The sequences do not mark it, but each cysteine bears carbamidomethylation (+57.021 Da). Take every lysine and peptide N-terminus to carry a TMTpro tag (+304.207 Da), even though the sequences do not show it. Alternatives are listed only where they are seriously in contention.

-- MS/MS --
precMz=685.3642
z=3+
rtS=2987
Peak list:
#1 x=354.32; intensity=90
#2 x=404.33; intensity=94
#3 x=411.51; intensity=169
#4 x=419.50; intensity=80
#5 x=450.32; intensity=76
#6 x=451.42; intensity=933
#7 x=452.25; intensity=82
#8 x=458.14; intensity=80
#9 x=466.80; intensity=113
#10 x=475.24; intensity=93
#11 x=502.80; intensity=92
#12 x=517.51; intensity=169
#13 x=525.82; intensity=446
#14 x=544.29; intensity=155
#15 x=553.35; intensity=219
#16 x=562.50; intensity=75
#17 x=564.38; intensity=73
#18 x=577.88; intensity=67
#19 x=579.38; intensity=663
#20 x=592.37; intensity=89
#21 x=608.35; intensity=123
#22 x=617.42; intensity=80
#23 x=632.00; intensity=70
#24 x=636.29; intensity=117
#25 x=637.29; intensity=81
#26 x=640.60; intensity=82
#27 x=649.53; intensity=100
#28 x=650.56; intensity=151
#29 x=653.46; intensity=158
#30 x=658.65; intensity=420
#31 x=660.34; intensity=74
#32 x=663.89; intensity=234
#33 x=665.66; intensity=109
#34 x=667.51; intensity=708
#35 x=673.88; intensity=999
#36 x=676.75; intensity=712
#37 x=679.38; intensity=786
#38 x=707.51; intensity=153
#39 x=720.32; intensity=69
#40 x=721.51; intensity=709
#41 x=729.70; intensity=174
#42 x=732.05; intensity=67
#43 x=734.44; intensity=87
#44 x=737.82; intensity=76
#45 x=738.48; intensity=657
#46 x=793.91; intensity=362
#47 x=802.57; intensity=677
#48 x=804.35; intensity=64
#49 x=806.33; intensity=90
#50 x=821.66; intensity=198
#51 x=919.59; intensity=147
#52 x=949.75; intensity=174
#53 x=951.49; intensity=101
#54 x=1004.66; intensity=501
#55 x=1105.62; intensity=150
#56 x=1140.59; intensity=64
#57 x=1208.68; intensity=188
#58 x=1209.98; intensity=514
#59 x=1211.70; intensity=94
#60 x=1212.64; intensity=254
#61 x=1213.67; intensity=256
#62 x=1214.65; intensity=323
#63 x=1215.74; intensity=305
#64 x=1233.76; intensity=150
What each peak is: 451.42 is y1; 579.38 is y2; 707.51 is y3; 354.32 is y3²⁺; 821.66 is y4; 411.51 is y4²⁺; 949.75 is y5; 525.82 is y6²⁺; 667.51 is y8²⁺; 732.05 is y9²⁺; 592.37 is b3; 721.51 is b4; 1004.66 is b6; 502.80 is b6²⁺; 1105.62 is b7; 553.35 is b7²⁺; 1233.76 is b8; 617.42 is b8²⁺; 738.48 is b10²⁺; 802.57 is b11²⁺; 562.50 is y2-NH3; 665.66 is b9-H2O²⁺; 729.70 is b10-H2O²⁺; 564.38 is a3; 452.25 is y1 iso1
Proposed sequence: SAEEPWTQNQQK
Estimated probability: 0.99
Chemical formula: C77[13C]14H142N20[15N]4O29; Calculated monoisotopic mass: 2053.0726 Da; Precursor error: -0.9 ppm; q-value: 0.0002; From protein: DnaJ homolog subfamily C member 1 (DNAJC1, Q96KC8); Location: 492-503; Protein's organism: Homo sapiens; Measured neutral mass: 2053.071 Da; Stretches of unproven order: S1-E3, P5-W6

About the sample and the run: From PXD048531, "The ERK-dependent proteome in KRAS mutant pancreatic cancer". Sample species: Homo sapiens. Recorded for this sample: material: cultured cells; health: pancreatic ductal adenocarcinoma (KRAS mutant); extract: total peptides (global proteome); multiplexed conditions: SCH772984 1 uM vs vehicle (DMSO), 1 h and 24 h; fraction: 16. Digestion was done with trypsin. Instrument: Orbitrap Fusion Lumos; fragmentation: CID. Fragment masses are of low resolution, good to about 0.5 m/z.